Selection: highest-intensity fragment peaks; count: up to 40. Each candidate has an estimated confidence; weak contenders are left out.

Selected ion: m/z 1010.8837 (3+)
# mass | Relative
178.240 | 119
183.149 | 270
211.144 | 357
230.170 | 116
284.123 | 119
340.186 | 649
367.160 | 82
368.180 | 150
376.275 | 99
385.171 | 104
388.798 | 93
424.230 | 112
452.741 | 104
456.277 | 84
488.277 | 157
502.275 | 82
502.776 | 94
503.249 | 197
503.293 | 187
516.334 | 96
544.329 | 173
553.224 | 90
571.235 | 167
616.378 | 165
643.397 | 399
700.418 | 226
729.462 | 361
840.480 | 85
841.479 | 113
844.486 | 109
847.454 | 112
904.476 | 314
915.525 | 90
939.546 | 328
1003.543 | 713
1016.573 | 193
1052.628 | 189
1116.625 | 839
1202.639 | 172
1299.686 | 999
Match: (tmt)-SNLVGM(ox)GVIPLEYLPGETADILGLTGR
Certainty: 99%
Mods: a TMT 6/10/11-plex tag on the N-terminus and oxidation on M6
Formula: C132[13C]4H225N32[15N]O42S
Error: -0.6 ppm
Intensity explained: 85%
Bond coverage: 15 of 26
Protein: Iron-responsive element-binding protein 1 (ACO1, A0ABI7X6T6)
Location: 839-865
Order taken from the database: S1-L3, P10-L14, G16-E17, G23-R27
Labelled peaks:
1299.686: y(13)
1116.625: b(9)
1003.543: b(8)
340.186: PLE internal
643.397: b(4)
729.462: y(7)
211.144: IP internal
939.546: b(8)-64
904.476: b(7)
183.149: IP-28 internal
700.418: b(5)
503.249: PLEY internal
1016.573: y(10)
1052.628: b(9)-64
503.293: y(5)
544.329: b(3)
1202.639: y(12)
571.235: PGETAD internal
616.378: y(6)
284.123: PGE internal
230.170: whole tag
847.454: b(6)
844.486: y(8)
385.171: PGET internal
516.334: a(3)
915.525: y(9)
840.480: b(7)-64

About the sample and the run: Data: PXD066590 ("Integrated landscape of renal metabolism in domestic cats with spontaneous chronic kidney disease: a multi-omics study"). Species sampled: Felis catus. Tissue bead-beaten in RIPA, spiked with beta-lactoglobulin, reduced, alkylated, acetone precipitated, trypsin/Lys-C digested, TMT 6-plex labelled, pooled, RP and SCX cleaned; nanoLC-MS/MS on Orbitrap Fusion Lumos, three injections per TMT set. Recorded for this sample: material: kidney cortex. The enzyme used for digestion was trypsin. Measured on Orbitrap Fusion Lumos.